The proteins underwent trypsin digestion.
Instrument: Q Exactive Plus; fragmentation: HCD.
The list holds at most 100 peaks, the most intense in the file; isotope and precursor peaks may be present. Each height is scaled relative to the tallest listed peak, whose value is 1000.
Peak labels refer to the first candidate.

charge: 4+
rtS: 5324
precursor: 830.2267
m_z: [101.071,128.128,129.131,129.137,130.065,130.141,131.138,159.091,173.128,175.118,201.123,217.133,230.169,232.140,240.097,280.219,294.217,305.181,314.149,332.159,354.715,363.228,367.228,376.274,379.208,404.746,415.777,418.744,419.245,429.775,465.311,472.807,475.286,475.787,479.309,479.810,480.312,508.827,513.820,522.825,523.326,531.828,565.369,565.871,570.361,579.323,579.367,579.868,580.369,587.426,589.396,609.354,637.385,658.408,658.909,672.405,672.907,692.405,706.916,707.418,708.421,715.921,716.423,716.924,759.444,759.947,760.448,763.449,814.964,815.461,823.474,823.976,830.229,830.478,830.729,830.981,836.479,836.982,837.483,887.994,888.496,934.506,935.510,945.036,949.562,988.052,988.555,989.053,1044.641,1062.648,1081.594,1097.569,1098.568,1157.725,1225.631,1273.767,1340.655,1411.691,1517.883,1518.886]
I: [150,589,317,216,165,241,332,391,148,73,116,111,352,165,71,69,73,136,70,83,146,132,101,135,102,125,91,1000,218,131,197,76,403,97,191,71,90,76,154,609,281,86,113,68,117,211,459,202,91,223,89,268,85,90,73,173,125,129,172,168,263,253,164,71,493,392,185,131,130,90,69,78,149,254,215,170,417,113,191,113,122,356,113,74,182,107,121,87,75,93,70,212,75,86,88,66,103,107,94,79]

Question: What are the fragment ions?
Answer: b6(2+) (522.825), tag reporter (128.128), y11(2+) (759.444), b7(2+) (579.367), y11(2+) M+1 (759.947), imm(W) (159.091), cleaved tag (230.169), tag reporter (131.138), tag reporter (129.131), b6(2+) M+1 (523.326), p(4+) M+1 (830.478), b9(2+) (715.921), tag reporter (130.141), b1 (587.426), tag reporter (129.137), p(4+) M+2 (830.729), b7(2+) M+1 (579.868), b5(2+) (479.309), y11(2+) M+2 (760.448), b8(2+) (672.405), b9-18(2+) (706.916), p(4+) M+3 (830.981), b9-18(2+) M+1 (707.418), b9(2+) M+1 (716.423), b6-18(2+) (513.820), imm(Q) (101.071), p(4+) (830.229), int SL-28 (173.128), y1 (376.274), b4(2+) (429.775), y12-17(2+) (814.964), b8(2+) M+1 (672.907), y13(2+) M+1 (888.496), y15(2+) M+1 (988.555), b7-18(2+) (570.361), int SL (201.123), y13(2+) (887.994), y15(2+) (988.052), y11 (1517.883), b7(2+) M+2 (580.369), y12-17(2+) M+1 (815.461), y3 (589.396), y15(2+) M+2 (989.053), b7 (1157.725), y9(2+) (637.385), int PFS (332.159), y11 M+1 (1518.886), y12(2+) M+1 (823.976), y6(2+) (472.807), b6 (1044.641), b1(2+) (294.217), b5(2+) M+1 (479.810), b9(2+) M+2 (716.924), int PFS-18 (314.149), y12(2+) (823.474), y9 (1273.767)

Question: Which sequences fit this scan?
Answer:
#1 [TMT6plex]-K[TMT6plex]PSSVSLWSLEQPFSIELIEGRK[TMT6plex] (99%)

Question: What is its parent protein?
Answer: Phosphatidylinositol 4,5-bisphosphate 3-kinase catalytic subunit delta isoform (Pik3cd, O35904), residues 310 to 332 (shared; other genes: 1).

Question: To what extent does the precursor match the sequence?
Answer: Error -6.8 ppm vs. calculated m/z 830.2324.